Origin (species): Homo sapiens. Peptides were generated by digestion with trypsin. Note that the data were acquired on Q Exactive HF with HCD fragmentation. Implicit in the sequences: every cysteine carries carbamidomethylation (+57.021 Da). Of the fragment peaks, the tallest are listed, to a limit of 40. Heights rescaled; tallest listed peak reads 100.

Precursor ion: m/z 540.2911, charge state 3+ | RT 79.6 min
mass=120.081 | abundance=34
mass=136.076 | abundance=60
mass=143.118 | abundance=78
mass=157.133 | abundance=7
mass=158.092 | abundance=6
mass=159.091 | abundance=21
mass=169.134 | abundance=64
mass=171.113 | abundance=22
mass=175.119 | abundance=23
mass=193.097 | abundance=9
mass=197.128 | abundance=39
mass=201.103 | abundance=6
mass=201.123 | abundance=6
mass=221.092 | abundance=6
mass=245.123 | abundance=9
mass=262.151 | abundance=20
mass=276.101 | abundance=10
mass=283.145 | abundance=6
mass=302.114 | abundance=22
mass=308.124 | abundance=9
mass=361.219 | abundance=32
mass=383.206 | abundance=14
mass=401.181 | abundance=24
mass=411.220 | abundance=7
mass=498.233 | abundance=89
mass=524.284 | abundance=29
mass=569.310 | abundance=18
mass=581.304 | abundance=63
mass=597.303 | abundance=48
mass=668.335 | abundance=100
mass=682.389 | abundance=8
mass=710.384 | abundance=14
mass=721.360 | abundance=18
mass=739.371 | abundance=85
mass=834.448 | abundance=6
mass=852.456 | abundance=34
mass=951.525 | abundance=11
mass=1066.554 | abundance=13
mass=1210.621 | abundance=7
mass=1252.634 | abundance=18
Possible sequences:
1. AVPVWDVLASGYVSR	0.99
Elemental formula: C75H115N19O21
Calculated monoisotopic mass: 1617.8515 Da
Share of listed intensity explained: 90%
Bonds covered: 12 of 14
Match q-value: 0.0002
Observed mass: 1617.851 Da
Stretches of unproven order: A1-V2, P3-V4
Matched peaks:
mass=120.081 | abundance=34 | label=?
mass=136.076 | abundance=60 | label=immonium Y
mass=143.118 | abundance=78 | label=a2
mass=157.133 | abundance=7 | label=?
mass=158.092 | abundance=6 | label=y1-17
mass=159.091 | abundance=21 | label=immonium W
mass=169.134 | abundance=64 | label=int(VP-28)
mass=171.113 | abundance=22 | label=b2
mass=175.119 | abundance=23 | label=y1
mass=193.097 | abundance=9 | label=int(GY-28)
mass=197.128 | abundance=39 | label=int(VP)
mass=201.103 | abundance=6 | label=?
mass=201.123 | abundance=6 | label=?
mass=221.092 | abundance=6 | label=int(GY)
mass=245.123 | abundance=9 | label=y2-17
mass=262.151 | abundance=20 | label=y2
mass=276.101 | abundance=10 | label=?
mass=283.145 | abundance=6 | label=?
mass=302.114 | abundance=22 | label=int(WD)
mass=308.124 | abundance=9 | label=int(SGY)
mass=361.219 | abundance=32 | label=y3
mass=383.206 | abundance=14 | label=int(PVW)
mass=401.181 | abundance=24 | label=int(VWD)
mass=411.220 | abundance=7 | label=?
mass=498.233 | abundance=89 | label=int(PVWD)
mass=524.284 | abundance=29 | label=y4
mass=569.310 | abundance=18 | label=?
mass=581.304 | abundance=63 | label=y5
mass=597.303 | abundance=48 | label=int(PVWDV)
mass=668.335 | abundance=100 | label=b6
mass=682.389 | abundance=8 | label=?
mass=710.384 | abundance=14 | label=int(PVWDVL)
mass=721.360 | abundance=18 | label=y7-18
mass=739.371 | abundance=85 | label=y7
mass=834.448 | abundance=6 | label=y8-18
mass=852.456 | abundance=34 | label=y8
mass=951.525 | abundance=11 | label=b9
mass=1066.554 | abundance=13 | label=y10
mass=1210.621 | abundance=7 | label=?
mass=1252.634 | abundance=18 | label=y11